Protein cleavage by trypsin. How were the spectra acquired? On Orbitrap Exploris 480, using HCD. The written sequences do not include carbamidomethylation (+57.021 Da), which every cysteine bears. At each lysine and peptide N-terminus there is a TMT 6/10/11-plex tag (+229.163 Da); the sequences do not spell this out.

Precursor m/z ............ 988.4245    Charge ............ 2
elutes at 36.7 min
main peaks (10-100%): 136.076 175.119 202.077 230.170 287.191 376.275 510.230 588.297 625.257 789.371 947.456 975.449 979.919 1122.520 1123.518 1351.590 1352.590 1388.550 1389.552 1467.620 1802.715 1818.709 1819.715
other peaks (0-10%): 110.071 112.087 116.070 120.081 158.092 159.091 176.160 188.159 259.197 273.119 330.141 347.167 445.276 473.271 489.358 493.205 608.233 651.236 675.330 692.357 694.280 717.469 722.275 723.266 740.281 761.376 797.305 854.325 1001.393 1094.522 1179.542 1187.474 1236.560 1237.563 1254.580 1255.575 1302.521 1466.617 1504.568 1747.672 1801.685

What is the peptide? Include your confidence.
1. GWDSNWFGGN[+0.9840]DYGDR [99%]

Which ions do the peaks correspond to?
112.087 -> R-NH3 immonium, 120.081 -> F immonium, 136.076 -> Y immonium, 158.092 -> y(1)-NH3+, 159.091 -> W immonium, 175.119 -> y(1)+, 230.170 -> cleaved tag, 259.197 -> a(1)+, 273.119 -> y(2)-NH3+, 287.191 -> b(1)+, 330.141 -> y(3)-NH3+, 347.167 -> y(3)+, 445.276 -> a(2)+, 473.271 -> b(2)+, 493.205 -> y(4)-NH3+, 510.230 -> y(4)+, 588.297 -> b(3)+, 608.233 -> y(5)-NH3+, 625.257 -> y(5)+, 675.330 -> b(4)+, 722.275 -> y(6)-H2O+, 740.281 -> y(6)+, 761.376 -> a(5)+, 789.371 -> b(5)+, 797.305 -> y(7)+, 854.325 -> y(8)+, 947.456 -> a(6)+, 975.449 -> b(6)+, 979.919 -> precursor-NH3++, 1001.393 -> y(9)+, 1094.522 -> a(7)+, 1122.520 -> b(7)+, 1123.518 -> b(7)+ isotope, 1179.542 -> b(8)+, 1187.474 -> y(10)+, 1236.560 -> b(9)+, 1351.590 -> b(10)+, 1388.550 -> y(12)+, 1466.617 -> b(11)+

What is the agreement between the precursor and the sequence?
Theoretical m/z 988.4241; mass error +0.4 ppm.